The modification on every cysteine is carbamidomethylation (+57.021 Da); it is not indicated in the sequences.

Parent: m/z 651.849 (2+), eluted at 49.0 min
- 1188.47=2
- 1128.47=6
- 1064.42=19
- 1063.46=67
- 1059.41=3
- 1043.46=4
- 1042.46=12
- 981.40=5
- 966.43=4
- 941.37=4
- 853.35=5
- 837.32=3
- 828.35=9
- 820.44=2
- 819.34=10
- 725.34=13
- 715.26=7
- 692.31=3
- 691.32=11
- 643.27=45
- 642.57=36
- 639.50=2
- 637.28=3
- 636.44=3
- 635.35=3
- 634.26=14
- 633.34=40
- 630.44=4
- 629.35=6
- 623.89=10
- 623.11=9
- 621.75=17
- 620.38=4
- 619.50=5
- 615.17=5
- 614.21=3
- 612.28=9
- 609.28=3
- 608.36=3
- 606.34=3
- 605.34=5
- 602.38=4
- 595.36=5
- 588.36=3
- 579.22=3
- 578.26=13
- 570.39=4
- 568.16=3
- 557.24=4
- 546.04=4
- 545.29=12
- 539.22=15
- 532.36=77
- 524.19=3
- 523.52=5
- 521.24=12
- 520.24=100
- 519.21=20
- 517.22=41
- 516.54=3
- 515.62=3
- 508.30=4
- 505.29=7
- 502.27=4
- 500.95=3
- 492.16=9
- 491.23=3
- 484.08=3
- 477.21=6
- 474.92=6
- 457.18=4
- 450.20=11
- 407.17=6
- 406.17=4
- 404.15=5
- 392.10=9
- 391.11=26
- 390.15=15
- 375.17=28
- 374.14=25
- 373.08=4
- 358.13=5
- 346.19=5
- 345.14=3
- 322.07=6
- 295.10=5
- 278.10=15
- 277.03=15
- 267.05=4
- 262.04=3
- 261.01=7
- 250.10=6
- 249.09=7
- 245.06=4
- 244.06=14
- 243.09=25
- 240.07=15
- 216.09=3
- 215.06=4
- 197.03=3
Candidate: (+26)-VNPFQLQQFR
Assignment confidence: low
Precursor neutral mass: 1301.683 Da
Assignments:
mz,ion
240.07,b2
322.07,y2
450.20,y3
532.36,y8++
578.26,y4
579.22,y4 isotope
612.28,b5
643.27,parent-H2O++
691.32,y5
692.31,y5 isotope
725.34,b6
819.34,y6
820.44,y6 isotope
853.35,b7
966.43,y7
981.40,b8
1063.46,y8
1064.42,y8 isotope
1128.47,b9

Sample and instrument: Instrument and fragmentation method: Orbitrap Fusion ETD, CID. Fragment tolerance: 0.5 m/z. The peptides are synthetic standards.